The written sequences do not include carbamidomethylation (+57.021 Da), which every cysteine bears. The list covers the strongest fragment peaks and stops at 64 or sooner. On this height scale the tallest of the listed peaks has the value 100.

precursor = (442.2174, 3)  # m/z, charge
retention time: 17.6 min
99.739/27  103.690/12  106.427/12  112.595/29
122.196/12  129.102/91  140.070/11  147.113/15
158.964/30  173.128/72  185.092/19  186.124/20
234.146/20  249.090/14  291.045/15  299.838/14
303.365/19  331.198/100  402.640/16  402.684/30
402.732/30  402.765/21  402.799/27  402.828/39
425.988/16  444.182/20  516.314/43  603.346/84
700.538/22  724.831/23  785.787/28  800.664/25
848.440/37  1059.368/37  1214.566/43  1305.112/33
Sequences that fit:
- M(+15.99)ESLGSTSGKPSK, very strong
Mods: oxidation on M1
Elemental formula: C53H93N15O22S
Calculated mass: 1323.6340 Da
Precursor mass error: -2.8 ppm
Explained intensity: 37%
Bond coverage: 6 of 12
Neutral mass: 1323.630 Da
Residues whose order the peaks leave open: M1-L4, G5-T7, G9-K10
Peaks accounted for: y(1)-H2O 129.102; y(1) 147.113; y(2) 234.146; a(2) 249.090; y(3) 331.198; y(5) 516.314; y(6) 603.346; y(9) 848.440

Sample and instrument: Taxonomy: Schistosoma mansoni. Sample details: material: esophageal fragment of adult worm; time: adult, 45 days after mouse infection. The digestion used trypsin. Acquired on Q Exactive HF.